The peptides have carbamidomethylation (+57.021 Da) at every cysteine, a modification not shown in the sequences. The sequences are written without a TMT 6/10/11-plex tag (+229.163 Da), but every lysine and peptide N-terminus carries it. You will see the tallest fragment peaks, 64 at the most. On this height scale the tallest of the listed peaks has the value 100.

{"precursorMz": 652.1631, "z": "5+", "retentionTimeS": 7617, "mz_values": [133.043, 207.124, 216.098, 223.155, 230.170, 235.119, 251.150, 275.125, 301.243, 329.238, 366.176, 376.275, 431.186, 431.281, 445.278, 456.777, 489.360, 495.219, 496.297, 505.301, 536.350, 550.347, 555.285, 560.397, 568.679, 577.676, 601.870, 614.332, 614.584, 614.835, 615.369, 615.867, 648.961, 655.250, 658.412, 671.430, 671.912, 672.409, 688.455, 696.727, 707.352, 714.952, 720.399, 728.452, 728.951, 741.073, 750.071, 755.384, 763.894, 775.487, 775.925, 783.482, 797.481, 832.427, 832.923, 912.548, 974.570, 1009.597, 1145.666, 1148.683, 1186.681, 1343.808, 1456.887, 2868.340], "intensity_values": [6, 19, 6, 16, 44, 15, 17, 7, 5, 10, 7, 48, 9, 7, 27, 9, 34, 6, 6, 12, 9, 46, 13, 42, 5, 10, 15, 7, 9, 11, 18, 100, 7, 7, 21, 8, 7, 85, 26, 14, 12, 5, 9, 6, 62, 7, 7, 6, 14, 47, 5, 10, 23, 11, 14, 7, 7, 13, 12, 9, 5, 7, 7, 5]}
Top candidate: TSNKPLMIIHHLDECPHSQALK
Confidence: 99%
Calculated mass: 3255.7829 Da | Precursor error: -1.2 ppm | Bond coverage: 16 of 21 | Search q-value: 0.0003 | Source protein: Anterior gradient protein 2 homolog (AGR2, O95994) | Organism: Homo sapiens | Neutral mass: 3255.779 Da | Residues whose order the peaks leave open: T1-K4, P5-L6, D13-E14
Interpreted peaks: {"376.275": "y1", "489.360": "y2", "560.397": "y3", "688.455": "y4", "775.487": "y5", "912.548": "y6", "456.777": "y6 2+", "1009.597": "y7", "505.301": "y7 2+", "707.352": "y10 2+", "763.894": "y11 2+", "832.427": "y12 2+", "555.285": "y12 3+", "445.278": "b4 2+", "550.347": "b6 2+", "615.867": "b7 2+", "1343.808": "b8", "672.409": "b8 2+", "1456.887": "b9", "728.951": "b9 2+", "797.481": "b10 2+", "577.676": "b11 3+", "615.369": "b12 3+", "696.727": "b14 3+", "750.071": "b15 3+", "671.430": "y4-NH3", "496.297": "y7-H2O 2+", "755.384": "y11-NH3 2+", "207.124": "internal PH-CO", "216.098": "internal SQ", "223.155": "internal IH-CO", "235.119": "internal PH", "251.150": "internal IH", "275.125": "internal HH", "366.176": "internal HLD", "495.219": "internal HLDE", "133.043": "imm(C(cam))", "230.170": "whole tag", "832.923": "y12 2+ iso1"}

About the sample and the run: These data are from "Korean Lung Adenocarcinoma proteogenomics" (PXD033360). Taxonomy: Homo sapiens. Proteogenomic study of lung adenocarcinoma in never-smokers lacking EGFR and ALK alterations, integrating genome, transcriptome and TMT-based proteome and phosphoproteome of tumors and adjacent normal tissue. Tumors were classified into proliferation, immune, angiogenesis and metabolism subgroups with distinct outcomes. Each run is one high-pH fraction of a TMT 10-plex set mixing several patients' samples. Conditions of this sample: material: lung tissue; clinical group: never-smoker lung adenocarcinoma without EGFR or ALK alteration; extract: tryptic peptides, high-pH reversed-phase fraction, global proteome; fraction: 15. The proteins were cleaved with trypsin. Spectra were recorded on Q Exactive using HCD fragmentation.